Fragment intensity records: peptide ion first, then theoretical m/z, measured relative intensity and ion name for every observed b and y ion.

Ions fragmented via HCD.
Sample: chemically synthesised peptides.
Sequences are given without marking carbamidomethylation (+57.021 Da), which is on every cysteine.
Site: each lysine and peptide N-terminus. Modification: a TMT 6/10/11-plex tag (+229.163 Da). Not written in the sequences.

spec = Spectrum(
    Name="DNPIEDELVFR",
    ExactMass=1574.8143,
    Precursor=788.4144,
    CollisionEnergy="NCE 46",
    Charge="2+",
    mz_values=[175.119, 322.187, 345.197, 421.256, 454.230, 459.240, 534.340, 556.293, 663.382, 669.377, 778.409, 798.419, 907.452, 913.446, 1020.536, 1042.489, 1117.589, 1155.573, 1231.632],
    intensity_values=[76, 21, 87, 10, 3, 100, 25, 29, 43, 23, 11, 11, 6, 44, 3, 16, 7, 1, 6],
    ion=["y1", "y2", "b1", "y3", "y7++", "b2", "y4", "b3", "y5", "b4", "y6", "b5", "y7", "b6", "y8", "b7", "y9", "b8", "y10"]
)

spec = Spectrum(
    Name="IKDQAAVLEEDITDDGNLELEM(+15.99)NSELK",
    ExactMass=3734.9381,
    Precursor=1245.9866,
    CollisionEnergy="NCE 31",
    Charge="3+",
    mz_values=[343.254, 350.760, 376.276, 408.273, 472.302, 483.760, 489.360, 507.821, 543.340, 592.874, 618.402, 649.416, 700.512, 705.434, 713.937, 725.887, 778.458, 815.539, 819.477, 835.972, 892.514, 943.038, 966.513, 1000.551, 1014.635, 1058.065, 1085.672, 1086.575, 1095.555, 1143.597, 1184.740, 1200.139, 1208.639, 1264.660, 1297.824, 1321.202, 1337.682, 1385.724, 1426.867, 1450.766, 1459.241, 1555.910, 1564.809, 1621.830, 1670.937, 1736.857, 1784.021, 1851.884],
    intensity_values=[3, 3, 35, 23, 4, 1, 24, 5, 19, 36, 12, 26, 3, 18, 31, 3, 23, 18, 22, 100, 35, 16, 23, 26, 5, 36, 12, 12, 31, 34, 19, 23, 31, 32, 12, 9, 23, 8, 7, 8, 1, 3, 3, 5, 7, 3, 4, 3],
    ion=["b1", "b2++", "y1", "b3++", "b4++", "y6++", "y2", "b5++", "b6++", "b7++", "y3", "b8++", "b2", "y4", "b9++", "y10++", "b10++", "b3", "y5", "b11++", "b12++", "b13++", "y6", "b14++", "b5", "b15++", "b6", "b16++", "y7", "b17++", "b7", "b18++", "y8", "b19++", "b8", "b20++", "y9", "b21++", "b9", "y10", "b22++", "b10", "y11", "y12", "b11", "y13", "b12", "y14"]
)

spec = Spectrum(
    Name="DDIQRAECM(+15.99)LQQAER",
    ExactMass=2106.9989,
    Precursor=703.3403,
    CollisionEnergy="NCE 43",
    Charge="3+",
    mz_values=[175.119, 304.162, 345.197, 375.199, 429.238, 460.224, 464.756, 503.257, 529.277, 573.308, 609.293, 631.316, 682.810, 701.367, 739.352, 744.400],
    intensity_values=[89, 7, 23, 13, 14, 100, 5, 11, 26, 36, 20, 14, 4, 15, 2, 14],
    ion=["y1", "y2", "b1", "y3", "b5++", "b2", "b6++", "y4", "b7++", "b3", "b8++", "y5", "b9++", "b4", "b10++", "y6"]
)

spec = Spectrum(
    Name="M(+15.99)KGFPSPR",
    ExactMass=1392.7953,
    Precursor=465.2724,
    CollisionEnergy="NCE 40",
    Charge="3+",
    mz_values=[175.119, 228.632, 272.172, 359.204, 367.735, 377.206, 396.246, 456.257, 469.780, 509.306, 561.823, 603.325, 660.346],
    intensity_values=[91, 4, 51, 10, 4, 3, 15, 69, 24, 100, 4, 16, 57],
    ion=["y1", "y4++", "y2", "y3", "b2++", "b1", "b3++", "y4", "b4++", "y7++", "b6++", "y5", "y6"]
)

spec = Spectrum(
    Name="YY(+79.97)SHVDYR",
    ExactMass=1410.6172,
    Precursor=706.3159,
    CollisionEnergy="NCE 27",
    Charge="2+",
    mz_values=[175.119, 338.182, 393.234, 430.681, 453.209, 537.728, 552.278, 619.260, 860.354, 959.423, 1074.449, 1237.513],
    intensity_values=[8, 100, 2, 1, 4, 3, 1, 2, 2, 2, 29, 1],
    ion=["y1", "y2", "b1", "b4++", "y3", "b6++", "y4", "b7++", "b4", "b5", "b6", "b7"]
)

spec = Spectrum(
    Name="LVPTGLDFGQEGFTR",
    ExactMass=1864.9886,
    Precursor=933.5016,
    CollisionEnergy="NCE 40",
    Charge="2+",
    mz_values=[175.119, 276.167, 343.254, 423.235, 442.323, 480.257, 609.299, 640.423, 697.445, 737.358, 794.379, 810.529, 925.556, 941.448, 1056.474, 1226.580, 1327.628, 1424.680, 1523.749],
    intensity_values=[13, 3, 100, 1, 36, 22, 3, 2, 4, 2, 5, 2, 7, 38, 4, 3, 3, 15, 3],
    ion=["y1", "y2", "b1", "y3", "b2", "y4", "y5", "b4", "b5", "y6", "y7", "b6", "b7", "y8", "y9", "y11", "y12", "y13", "y14"]
)